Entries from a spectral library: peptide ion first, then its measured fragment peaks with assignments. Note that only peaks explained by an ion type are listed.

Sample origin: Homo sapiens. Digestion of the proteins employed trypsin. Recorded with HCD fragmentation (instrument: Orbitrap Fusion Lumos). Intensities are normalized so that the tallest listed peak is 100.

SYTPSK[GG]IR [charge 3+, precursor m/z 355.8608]
MZ=223.107 | y=100 | ion=a2;
MZ=617.375 | y=49 | ion=y4;
MZ=136.075 | y=28 | ion=imm(Y);
MZ=288.203 | y=24 | ion=y2;
MZ=357.717 | y=19 | ion=y5^2+;
MZ=175.118 | y=17 | ion=y1;
MZ=714.426 | y=15 | ion=y5;
MZ=251.102 | y=13 | ion=b2;
MZ=530.342 | y=13 | ion=y3;
MZ=270.192 | y=6 | ion=y2-H2O;
MZ=199.107 | y=5 | ion=int TP;
MZ=171.113 | y=5 | ion=int TP-CO;
MZ=157.096 | y=4 | ion=int PS-CO;
MZ=271.174 | y=3 | ion=y2-NH3;
MZ=349.203 | y=3 | ion=y5-NH3^2+;
MZ=181.097 | y=3 | ion=int TP-H2O;
MZ=185.091 | y=3 | ion=int PS;
MZ=513.314 | y=3 | ion=y3-NH3;
MZ=599.362 | y=2 | ion=y4-H2O
Confidence in the match: firm